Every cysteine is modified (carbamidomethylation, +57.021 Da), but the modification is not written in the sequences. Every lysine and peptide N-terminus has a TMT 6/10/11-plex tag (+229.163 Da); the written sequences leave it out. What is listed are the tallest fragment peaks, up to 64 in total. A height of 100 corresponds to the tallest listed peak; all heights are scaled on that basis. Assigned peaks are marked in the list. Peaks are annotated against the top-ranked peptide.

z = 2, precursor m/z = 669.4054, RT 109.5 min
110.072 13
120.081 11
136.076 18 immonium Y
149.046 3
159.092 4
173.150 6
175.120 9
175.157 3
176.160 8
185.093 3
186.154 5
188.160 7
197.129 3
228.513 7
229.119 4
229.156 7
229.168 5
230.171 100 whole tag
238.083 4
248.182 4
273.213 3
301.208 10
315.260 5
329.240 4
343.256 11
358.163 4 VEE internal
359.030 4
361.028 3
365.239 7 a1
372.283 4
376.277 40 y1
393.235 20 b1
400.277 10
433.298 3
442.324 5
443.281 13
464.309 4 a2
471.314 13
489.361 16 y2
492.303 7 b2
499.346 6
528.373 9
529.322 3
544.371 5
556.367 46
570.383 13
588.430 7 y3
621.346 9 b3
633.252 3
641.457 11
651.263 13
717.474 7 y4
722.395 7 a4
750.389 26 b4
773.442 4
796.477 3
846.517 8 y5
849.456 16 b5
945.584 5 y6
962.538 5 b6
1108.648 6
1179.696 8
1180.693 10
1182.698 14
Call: YVEEVIK
Reliability: 99%
Also possible: none
PTMs: only the fixed ones
Formula: C57[13C]8H106N10[15N]2O17
Calculated monoisotopic mass: 1336.8008 Da
Error: -3.4 ppm
Bonds covered: 6 of 6
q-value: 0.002
Measured neutral mass: 1336.796 Da
Residues whose order the peaks leave open: none

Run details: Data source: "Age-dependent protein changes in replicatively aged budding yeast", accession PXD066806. The sample under study is from Saccharomyces cerevisiae. The sample: strain: BY4743 (diploid); material: isolated nuclei. Proteins were subjected to digestion with trypsin. What were the spectra measured on? Q Exactive.